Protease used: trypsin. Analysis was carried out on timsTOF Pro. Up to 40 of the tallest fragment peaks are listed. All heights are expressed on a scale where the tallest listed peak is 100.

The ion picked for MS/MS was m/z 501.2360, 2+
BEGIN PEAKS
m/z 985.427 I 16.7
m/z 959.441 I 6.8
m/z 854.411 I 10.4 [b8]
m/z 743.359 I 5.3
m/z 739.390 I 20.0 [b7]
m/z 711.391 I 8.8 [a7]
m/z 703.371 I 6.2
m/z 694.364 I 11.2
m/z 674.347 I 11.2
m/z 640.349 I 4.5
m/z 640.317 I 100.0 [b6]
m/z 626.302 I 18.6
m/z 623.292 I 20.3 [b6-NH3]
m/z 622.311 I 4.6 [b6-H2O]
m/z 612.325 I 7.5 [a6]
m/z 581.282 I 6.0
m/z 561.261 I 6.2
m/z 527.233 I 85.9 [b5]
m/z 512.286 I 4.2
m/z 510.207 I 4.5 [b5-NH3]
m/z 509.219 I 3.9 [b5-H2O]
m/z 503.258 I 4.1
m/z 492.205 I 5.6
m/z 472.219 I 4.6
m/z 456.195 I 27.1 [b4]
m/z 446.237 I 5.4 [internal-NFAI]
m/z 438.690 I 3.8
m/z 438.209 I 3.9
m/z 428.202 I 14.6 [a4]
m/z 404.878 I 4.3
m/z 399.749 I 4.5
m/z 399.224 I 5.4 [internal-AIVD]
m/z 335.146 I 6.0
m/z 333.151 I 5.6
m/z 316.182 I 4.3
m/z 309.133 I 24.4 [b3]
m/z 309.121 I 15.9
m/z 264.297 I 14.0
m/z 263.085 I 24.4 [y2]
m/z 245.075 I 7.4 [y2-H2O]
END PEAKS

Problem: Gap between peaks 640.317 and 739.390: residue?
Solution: Gap 99.073: valine (V), residue mass 99.068.

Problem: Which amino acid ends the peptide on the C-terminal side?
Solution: Glutamate, E.

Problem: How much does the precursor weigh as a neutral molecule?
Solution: Subtract 1.00728 from the m/z and multiply the result by 2: 1000.457 Da.

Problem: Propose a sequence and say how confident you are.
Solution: GHNFAIVDE (99%)

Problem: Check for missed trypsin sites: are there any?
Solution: Zero missed sites.

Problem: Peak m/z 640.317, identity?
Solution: Peak at m/z 640.317, assigned b6: the first 6 residues (GHNFAI), charge 1+.

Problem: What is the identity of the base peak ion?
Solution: m/z 640.317 = b6; the first 6 residues (GHNFAI), charge 1+.